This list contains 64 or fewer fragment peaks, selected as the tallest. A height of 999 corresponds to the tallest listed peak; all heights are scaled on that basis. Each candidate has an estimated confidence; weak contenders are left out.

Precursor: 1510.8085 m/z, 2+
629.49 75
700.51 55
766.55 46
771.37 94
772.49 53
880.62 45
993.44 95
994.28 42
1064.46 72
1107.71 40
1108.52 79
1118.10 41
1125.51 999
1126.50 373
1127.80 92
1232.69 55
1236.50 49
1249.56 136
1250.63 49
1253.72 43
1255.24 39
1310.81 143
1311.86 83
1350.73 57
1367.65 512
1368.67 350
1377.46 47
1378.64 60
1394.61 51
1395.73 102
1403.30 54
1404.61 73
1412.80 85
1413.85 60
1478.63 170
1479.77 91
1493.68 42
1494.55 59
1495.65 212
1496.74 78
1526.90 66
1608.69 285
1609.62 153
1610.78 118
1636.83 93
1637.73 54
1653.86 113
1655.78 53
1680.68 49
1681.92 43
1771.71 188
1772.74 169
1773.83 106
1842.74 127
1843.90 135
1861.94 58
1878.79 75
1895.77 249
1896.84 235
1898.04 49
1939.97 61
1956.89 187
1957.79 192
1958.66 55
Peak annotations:
y(7): 771.37
y(10) +PQE: 1125.51
y(13) +GGQ: 1367.65
y(14) +Q: 1495.65
y(15) +L: 1608.69
y(16) +Y: 1771.71
y(17) +A: 1842.74
y(18) +N: 1956.89
y(26)(2+): 1403.30
b(9): 993.44
b(10) +A: 1064.46
b(12) +NA: 1249.56
b(13) +Y: 1412.80
b(15) +LQ: 1653.86
b(18) +GGQ: 1895.77
y(10)-NH3: 1108.52
y(11)-NH3: 1236.50
y(14)-NH3: 1478.63
y(18)-NH3: 1939.97
b(12)-NH3: 1232.69
b(13)-H2O: 1394.61
b(13)-NH3: 1395.73
b(15)-NH3: 1636.83
b(18)-NH3: 1878.79
y(7) 13C: 772.49
b(9) 13C: 994.28
y(10) 13C: 1126.50
b(12) 13C: 1250.63
y(13) 13C: 1368.67
b(13) 13C: 1413.85
y(14)-NH3 13C: 1479.77
y(14) 13C: 1496.74
y(15) 13C: 1609.62
b(15)-NH3 13C: 1637.73
y(16) 13C: 1772.74
y(17) 13C: 1843.90
b(18) 13C: 1896.84
y(18) 13C: 1957.79
Call: TNPVLQLNLANAYLQGGQPQEAANILNR
Chance of being right: 0.99
Chemical formula: C131H214N40O42
Share of listed intensity explained: 79%
Protein match: Beta-barrel assembly-enhancing protease (bepA, Q8XAD2)
Species: Escherichia coli
Neutral mass: 3019.602 Da
Order taken from the database: T1-N2, P3-L9, G16-Q18, P19-E21, A22-R28

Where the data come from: Source species: Escherichia coli. The study compares the proteome of Escherichia coli in exponential growth in LB with cells that were suddenly shifted to carbon-free M9 salts for 4 hours. Each condition has two biological replicates, analysed label-free. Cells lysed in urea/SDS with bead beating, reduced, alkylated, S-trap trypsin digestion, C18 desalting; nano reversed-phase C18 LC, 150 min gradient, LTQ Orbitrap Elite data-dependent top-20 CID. The sample: material: cells. The protease here was trypsin. Tandem mass spectra were obtained on LTQ Orbitrap Elite by means of CID fragmentation. The fragment scans are low resolution (about ±0.5 m/z).